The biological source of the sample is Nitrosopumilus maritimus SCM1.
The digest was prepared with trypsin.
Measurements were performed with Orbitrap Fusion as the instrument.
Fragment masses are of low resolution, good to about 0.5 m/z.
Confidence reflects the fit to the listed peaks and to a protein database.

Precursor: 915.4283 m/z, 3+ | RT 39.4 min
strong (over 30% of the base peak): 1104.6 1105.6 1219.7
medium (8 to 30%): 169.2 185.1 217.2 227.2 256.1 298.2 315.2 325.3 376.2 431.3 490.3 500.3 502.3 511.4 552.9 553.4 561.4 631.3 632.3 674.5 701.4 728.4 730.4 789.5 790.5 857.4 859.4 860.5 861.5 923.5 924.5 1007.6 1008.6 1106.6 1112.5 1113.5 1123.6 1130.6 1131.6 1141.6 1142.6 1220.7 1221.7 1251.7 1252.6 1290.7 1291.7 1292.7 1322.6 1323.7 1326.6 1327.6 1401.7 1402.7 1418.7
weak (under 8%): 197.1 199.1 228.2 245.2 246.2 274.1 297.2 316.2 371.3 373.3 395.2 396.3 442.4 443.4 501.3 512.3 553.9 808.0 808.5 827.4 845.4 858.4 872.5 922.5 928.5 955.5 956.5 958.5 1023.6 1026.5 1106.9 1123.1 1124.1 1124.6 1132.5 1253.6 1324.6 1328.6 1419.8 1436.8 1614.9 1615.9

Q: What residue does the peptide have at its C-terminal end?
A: It is lysine (K).

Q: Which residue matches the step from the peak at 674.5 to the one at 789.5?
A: Observed 115.0, residue mass 115.0, matched to aspartate (D).

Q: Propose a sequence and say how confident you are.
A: TTAPEPQM[Oxidation]EEPVQADPFADLADEVK, 99%

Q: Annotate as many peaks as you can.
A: 185.1 (b2-H2O); 256.1 (b3-H2O); 274.1 (b3); 371.3 (b4); 490.3 (y4); 500.3 (b5); 501.3 (b5 M+1); 552.9 (y10++); 561.4 (y5); 674.5 (y6); 789.5 (y7); 790.5 (y7 M+1); 808.0 (y15++); 860.5 (y8); 861.5 (y8 M+1); 1007.6 (y9); 1008.6 (y9 M+1); 1104.6 (y10); 1105.6 (y10 M+1); 1112.5 (b10-H2O); 1123.1 (y20++); 1130.6 (b10); 1131.6 (b10 M+1); 1219.7 (y11); 1220.7 (y11 M+1); 1290.7 (y12); 1291.7 (y12 M+1); 1326.6 (b12); 1327.6 (b12 M+1); 1401.7 (y13-NH3); 1402.7 (y13-NH3 M+1); 1418.7 (y13); 1419.8 (y13 M+1); 1436.8 (b13-H2O); 1614.9 (y15); 1615.9 (y15 M+1)

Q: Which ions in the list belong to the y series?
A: y4, y5, y6, y7, y8, y9, y10, y11, y12, y13, y15 and y20.